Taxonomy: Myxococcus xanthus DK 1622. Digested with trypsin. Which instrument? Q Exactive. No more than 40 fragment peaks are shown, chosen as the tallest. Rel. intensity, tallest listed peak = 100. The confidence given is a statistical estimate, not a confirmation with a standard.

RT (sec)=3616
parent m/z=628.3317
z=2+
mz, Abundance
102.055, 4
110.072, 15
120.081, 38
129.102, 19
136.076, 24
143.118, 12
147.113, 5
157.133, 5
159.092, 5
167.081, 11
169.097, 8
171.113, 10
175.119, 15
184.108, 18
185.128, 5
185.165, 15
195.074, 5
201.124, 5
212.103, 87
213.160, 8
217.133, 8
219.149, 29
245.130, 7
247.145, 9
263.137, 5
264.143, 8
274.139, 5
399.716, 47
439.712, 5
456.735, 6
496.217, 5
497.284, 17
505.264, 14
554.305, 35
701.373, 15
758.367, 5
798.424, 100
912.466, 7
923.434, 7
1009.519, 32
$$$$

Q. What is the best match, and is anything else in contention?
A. FVPNPFGPPGAR - secure, 99%

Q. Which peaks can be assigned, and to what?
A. 120.081 imm F | 175.119 y1 | 184.108 internal PN-CO | 212.103 internal PN | 217.133 internal PF-CO | 219.149 a2 | 245.130 internal PF | 247.145 b2 | 399.716 y8 2+ | 456.735 y9 2+ | 497.284 y5 | 505.264 y10 2+ | 554.305 y6 | 701.373 y7 | 798.424 y8 | 912.466 y9 | 1009.519 y10

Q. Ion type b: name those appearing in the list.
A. b2.